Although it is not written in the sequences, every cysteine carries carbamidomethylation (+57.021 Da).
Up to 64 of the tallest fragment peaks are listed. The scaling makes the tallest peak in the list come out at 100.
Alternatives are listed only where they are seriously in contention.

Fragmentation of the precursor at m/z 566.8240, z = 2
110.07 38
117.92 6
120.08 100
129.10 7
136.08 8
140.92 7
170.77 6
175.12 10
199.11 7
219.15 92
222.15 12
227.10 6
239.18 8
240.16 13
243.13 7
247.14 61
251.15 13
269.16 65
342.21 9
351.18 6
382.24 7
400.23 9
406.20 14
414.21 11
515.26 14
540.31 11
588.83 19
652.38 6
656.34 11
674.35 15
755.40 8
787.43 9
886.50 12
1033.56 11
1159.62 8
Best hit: VFVLEYLHL
Est. probability: 99%
Mods: none
Elemental formula: C57H85N11O13
Theoretical neutral mass: 1131.6328 Da
Share of listed intensity explained: 75%
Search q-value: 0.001
Source protein: Glutaminyl-peptide cyclotransferase (QPCT, Q16769)
Protein positions: 353-361
Fragment ions:
immonium H: 110.07
immonium F: 120.08
immonium Y: 136.08
a2: 219.15
int. LE: 243.13
b2: 247.14
y2-H2O: 251.15
y2: 269.16
int. VLE: 342.21
y3: 382.24
int. LEY: 406.20
int. YLH: 414.21
y5-H2O: 656.34
y5: 674.35
y6: 787.43
y7: 886.50
y8: 1033.56

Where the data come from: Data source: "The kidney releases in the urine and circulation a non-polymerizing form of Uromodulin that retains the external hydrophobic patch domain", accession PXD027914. Origin (species): Homo sapiens. Protease: trypsin. Fragmented by HCD.